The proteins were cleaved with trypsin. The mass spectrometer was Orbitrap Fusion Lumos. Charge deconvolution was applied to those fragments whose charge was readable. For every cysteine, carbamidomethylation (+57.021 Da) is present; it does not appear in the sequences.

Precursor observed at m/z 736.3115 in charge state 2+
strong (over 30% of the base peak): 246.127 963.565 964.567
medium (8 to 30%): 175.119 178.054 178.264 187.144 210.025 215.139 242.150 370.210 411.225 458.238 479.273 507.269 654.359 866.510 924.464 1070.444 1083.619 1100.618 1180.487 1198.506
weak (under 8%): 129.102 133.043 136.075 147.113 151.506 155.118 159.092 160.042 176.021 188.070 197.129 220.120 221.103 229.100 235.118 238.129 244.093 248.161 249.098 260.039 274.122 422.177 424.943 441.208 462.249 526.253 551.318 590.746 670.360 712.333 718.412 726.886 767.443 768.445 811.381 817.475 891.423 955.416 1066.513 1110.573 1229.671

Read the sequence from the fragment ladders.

Given a precursor m/z of 736.3115 and a charge of 2+, the neutral mass equals 1470.608 Da.

For the y series, read from the C-terminus and start from water plus a proton (19.018):
y1 147.113: +128.095 = K
y2 248.161: +101.048 = T
y3 411.225: +163.064 = Y
y4 526.253: +115.028 = D
y5 712.333: +186.080 = W
y7 955.416: +243.083 = a mass that would fit D + Q, or E + N, or G + W
y8 1070.444: +115.028 = D
y9 1198.506: +128.062 = Q
MH+ minus the last y ion: 273.11 = a mass that would fit C(+57.02) + L/I, or S + W

Partial sequence: (273.11 Da)QD(243.083 Da)WDYTK.

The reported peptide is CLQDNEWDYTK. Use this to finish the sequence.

Gap 273.11 -> C[Carbamidomethyl]L (273.115)
Gap 243.083 -> NE (243.086)
The whole peptide comes to 1470.609 Da, against 1470.608 measured.

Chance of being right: 99%
Identified fragments: y(1)+ = 147.113; y(2)+ = 248.161; y(3)+ = 411.225; y(4)+ = 526.253; y(5)+ = 712.333; y(7)+ = 955.416; y(8)+ = 1070.444; y(9)+ = 1198.506; b(2)+ = 274.122; y(1)-H2O+ = 129.102; y(9)-H2O+ = 1180.487; y(9)-H2O++ = 590.746; a(1)+ = 133.043; a(2)+ = 246.127; imm(Y) = 136.075; imm(W) = 159.092